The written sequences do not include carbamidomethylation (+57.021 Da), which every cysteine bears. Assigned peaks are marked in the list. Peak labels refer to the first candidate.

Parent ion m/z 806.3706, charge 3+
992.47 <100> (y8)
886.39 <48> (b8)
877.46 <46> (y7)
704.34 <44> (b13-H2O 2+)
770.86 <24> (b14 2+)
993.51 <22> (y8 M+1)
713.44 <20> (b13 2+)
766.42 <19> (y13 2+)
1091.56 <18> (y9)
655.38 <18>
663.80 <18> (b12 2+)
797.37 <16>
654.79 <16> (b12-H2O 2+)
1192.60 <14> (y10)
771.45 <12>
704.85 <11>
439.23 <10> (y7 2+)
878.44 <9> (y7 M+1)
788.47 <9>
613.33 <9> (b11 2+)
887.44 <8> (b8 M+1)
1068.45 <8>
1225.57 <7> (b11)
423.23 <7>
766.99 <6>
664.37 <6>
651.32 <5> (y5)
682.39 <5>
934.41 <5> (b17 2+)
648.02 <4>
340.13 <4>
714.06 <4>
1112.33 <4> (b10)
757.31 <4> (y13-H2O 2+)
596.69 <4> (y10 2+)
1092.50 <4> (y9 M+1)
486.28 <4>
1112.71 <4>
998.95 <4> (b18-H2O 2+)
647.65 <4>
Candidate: DMVHNSAMPEITVDPETFEVR
Posterior probability: 90%
Modified residues: none; Elemental formula: C103H161N27O36S2; Calculated monoisotopic mass: 2416.1039 Da; Share of listed intensity explained: 79%; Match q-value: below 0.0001; Taxon: Prymnesium parvum; Measured neutral mass: 2416.090 Da

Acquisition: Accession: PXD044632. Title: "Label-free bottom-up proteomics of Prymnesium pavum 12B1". The sample derives from Prymnesium parvum. Recorded for this sample: strain: 12B1; material: lyophilized cell pellet; extract: tryptic peptides (urea/SDS lysate). enzyme=trypsin. Spectra were acquired by CID fragmentation; the instrument was Orbitrap Fusion. Low-resolution MS/MS; allow 0.5 m/z on fragment masses.